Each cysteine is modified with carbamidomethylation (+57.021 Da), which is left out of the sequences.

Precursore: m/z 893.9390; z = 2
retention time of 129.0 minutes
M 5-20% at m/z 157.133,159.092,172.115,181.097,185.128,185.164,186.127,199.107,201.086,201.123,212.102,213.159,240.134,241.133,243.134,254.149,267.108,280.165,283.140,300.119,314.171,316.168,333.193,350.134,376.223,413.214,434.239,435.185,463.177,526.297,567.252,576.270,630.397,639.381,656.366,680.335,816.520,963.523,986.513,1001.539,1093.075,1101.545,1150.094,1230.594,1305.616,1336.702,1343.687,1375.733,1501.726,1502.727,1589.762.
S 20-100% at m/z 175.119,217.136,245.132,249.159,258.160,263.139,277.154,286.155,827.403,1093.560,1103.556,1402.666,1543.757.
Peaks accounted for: 175.119: y1+; 567.252: y4+; 680.335: y5+; 827.403: y6+; 1103.556: y8+; 1305.616: y10+; 1402.666: y11+; 1501.726: y12+; 286.155: b2+; 258.160: a2+; 300.119: int PSD; 576.270: int PSDYL; 159.092: immonium W; 1502.727: y12+ iso1
Best candidate: WVVPSDYLFIYNDR
Conf.: moderate, 75%
Other possibilities: WVVPSDYLFLYNDR (very weak, 20%)
The I/L forms fit the peaks equally well.
Neutral mass: 1785.863 Da

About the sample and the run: The study's record names Alteromonas macleodii and Ruegeria pomeroyi DSS-3. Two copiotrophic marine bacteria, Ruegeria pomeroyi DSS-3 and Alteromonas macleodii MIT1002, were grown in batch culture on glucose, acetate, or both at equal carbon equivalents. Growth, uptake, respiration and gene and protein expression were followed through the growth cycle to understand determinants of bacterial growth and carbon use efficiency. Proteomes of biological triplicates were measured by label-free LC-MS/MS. Sample details: strain: DSS-3; material: cells; medium: acetate. Protease for the digest: trypsin. Data were collected on Orbitrap Fusion.